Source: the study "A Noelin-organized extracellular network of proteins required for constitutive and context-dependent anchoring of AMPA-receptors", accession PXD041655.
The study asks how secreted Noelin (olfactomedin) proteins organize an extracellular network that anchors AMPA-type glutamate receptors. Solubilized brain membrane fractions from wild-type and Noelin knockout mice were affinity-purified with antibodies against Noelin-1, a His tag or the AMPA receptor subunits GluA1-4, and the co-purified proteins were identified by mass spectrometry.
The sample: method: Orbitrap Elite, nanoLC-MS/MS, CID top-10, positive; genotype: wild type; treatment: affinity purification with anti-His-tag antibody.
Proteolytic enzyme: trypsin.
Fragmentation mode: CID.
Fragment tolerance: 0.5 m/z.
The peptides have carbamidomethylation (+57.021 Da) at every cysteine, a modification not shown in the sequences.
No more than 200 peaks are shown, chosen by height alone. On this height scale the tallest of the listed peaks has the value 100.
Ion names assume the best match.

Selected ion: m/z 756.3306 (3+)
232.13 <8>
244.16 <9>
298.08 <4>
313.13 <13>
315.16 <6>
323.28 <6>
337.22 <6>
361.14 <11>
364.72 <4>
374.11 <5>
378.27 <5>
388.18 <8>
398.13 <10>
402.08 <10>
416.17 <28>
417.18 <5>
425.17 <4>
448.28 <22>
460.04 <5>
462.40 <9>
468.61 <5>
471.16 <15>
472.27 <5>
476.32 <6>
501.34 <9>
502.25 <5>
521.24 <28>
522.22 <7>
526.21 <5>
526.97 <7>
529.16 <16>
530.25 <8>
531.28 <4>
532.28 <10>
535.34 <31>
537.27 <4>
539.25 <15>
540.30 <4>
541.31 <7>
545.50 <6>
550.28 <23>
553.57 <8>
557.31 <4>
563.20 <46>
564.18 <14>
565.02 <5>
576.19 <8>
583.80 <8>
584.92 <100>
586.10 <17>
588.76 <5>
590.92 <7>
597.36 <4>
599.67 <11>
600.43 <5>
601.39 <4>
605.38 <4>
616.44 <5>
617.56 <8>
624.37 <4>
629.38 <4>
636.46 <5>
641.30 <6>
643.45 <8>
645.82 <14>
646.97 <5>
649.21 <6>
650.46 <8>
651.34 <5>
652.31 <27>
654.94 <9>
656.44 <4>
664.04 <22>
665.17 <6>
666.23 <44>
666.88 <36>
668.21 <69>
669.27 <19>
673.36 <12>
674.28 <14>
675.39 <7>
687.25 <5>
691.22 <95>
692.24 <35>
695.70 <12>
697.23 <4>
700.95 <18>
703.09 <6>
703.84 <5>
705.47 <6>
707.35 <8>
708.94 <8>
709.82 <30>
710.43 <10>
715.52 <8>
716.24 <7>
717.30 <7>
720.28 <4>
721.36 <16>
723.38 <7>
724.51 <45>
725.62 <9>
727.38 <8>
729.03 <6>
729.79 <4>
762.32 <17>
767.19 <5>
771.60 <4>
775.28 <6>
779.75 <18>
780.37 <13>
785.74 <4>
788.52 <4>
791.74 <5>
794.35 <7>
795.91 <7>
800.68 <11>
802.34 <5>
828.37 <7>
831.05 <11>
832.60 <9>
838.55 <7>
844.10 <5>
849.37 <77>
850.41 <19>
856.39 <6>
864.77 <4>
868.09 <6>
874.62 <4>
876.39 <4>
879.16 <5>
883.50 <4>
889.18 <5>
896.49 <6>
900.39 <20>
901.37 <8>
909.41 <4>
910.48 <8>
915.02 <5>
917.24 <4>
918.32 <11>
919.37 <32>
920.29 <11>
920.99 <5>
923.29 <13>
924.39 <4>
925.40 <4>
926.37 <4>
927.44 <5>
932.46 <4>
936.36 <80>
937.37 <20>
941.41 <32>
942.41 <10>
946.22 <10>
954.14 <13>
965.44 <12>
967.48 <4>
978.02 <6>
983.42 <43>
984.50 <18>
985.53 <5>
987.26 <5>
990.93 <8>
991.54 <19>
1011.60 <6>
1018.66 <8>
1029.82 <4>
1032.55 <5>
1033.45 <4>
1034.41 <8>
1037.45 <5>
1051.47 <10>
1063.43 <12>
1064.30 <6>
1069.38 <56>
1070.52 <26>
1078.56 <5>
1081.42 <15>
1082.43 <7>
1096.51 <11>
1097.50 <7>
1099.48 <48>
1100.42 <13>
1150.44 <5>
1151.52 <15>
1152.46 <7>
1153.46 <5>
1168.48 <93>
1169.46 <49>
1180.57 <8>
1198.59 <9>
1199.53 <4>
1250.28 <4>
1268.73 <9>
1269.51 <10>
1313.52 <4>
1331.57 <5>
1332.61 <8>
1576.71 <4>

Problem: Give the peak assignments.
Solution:
m/z 232.13: y(2) +GR
m/z 361.14: y(3) +E
m/z 448.28: y(4) +S
m/z 563.20: y(5) +D
m/z 691.22: y(6) +Q
m/z 762.32: y(7) +A
m/z 849.37: y(8) +S
m/z 936.36: y(9) +S
m/z 1099.48: y(10) +Y
m/z 550.28: y(10)^2
m/z 1198.59: y(11) +V
m/z 599.67: y(11)^2
m/z 664.04: y(12)^2 +Q
m/z 313.13: b(3) +PTN
m/z 539.25: b(5) +PE
m/z 668.21: b(6) +E
m/z 941.41: b(8) +SW
m/z 1069.38: b(9) +Q
m/z 535.34: b(9)^2
m/z 1168.48: b(10) +V
m/z 584.92: b(10)^2
m/z 1331.57: b(11) +Y
m/z 666.23: b(11)^2
m/z 709.82: b(12)^2 +S
m/z 1576.71: b(14) +SA
m/z 954.14: b(17)^2 +QDS
m/z 1018.66: b(18)^2 +E
m/z 674.28: y(6)-NH3
m/z 918.32: y(9)-H2O
m/z 919.37: y(9)-NH3
m/z 1081.42: y(10)-H2O
m/z 654.94: y(12)-H2O^2
m/z 521.24: b(5)-H2O
m/z 1051.47: b(9)-H2O
m/z 700.95: b(12)-H2O^2
m/z 540.30: b(5) isotope
m/z 564.18: y(5) isotope
m/z 669.27: b(6) isotope
m/z 675.39: y(6)-NH3 isotope
m/z 692.24: y(6) isotope
m/z 850.41: y(8) isotope
m/z 920.29: y(9)-NH3 isotope
m/z 937.37: y(9) isotope
m/z 942.41: b(8) isotope
m/z 1070.52: b(9) isotope
m/z 1100.42: y(10) isotope
m/z 1169.46: b(10) isotope
m/z 1199.53: y(11) isotope

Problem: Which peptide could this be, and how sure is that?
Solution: PTNPEESWQVYSSAQDSEGR (confidence 98%)

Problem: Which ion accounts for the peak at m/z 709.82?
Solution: Ion: b(12)^2. m/z: 709.82. Corresponds to the first 12 residues (PTNPEESWQVYS), charge 2+.

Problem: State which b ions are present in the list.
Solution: b3, b5, b6, b8, b9, b10, b11, b12, b14, b17 and b18.